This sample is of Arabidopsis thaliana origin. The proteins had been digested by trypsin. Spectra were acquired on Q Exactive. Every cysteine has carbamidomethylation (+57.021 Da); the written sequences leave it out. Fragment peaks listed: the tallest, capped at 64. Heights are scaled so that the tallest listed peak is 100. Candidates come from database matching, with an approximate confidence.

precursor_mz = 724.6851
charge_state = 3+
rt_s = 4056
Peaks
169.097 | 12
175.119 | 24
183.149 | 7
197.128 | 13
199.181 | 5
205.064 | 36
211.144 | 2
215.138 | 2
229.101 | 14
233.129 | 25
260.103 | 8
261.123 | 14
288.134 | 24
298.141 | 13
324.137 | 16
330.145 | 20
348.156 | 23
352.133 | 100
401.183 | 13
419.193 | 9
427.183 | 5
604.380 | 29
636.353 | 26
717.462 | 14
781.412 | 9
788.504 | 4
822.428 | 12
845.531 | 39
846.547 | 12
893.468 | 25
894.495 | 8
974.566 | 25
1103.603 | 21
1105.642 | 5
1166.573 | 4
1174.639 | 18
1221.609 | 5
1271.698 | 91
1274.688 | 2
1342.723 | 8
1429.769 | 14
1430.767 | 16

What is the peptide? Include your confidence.
M(+15.99)GFMPYSAPAEEGAISTLKR
How sure: almost certain, 99%
Could also be: -

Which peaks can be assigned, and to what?
352.13 [b3], 1271.70 [y12], 845.53 [y8], 205.06 [b2], 604.38 [y5], 636.35 [y12²⁺], 233.13 [internal PY-CO], 974.57 [y9], 288.13 [b3-CH4SO], 175.12 [y1], 348.16 [internal PYS], 1103.60 [y10], 330.15 [internal PYS-H2O], 1174.64 [y11], 1430.77 [y14 isotope], 324.14 [a3], 1429.77 [y14], 717.46 [y6], 229.10 [internal MP], 261.12 [internal PY], 197.13 [internal TL-H2O], 298.14 [internal PAE], 169.10 [internal AP], 419.19 [internal PYSA], 1342.72 [y13], 427.18 [internal PAEE], 788.50 [y7], 215.14 [internal TL]

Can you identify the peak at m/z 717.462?
The peak at m/z 717.462 belongs to y6, i.e. the last 6 residues (ISTLKR), charge 1+.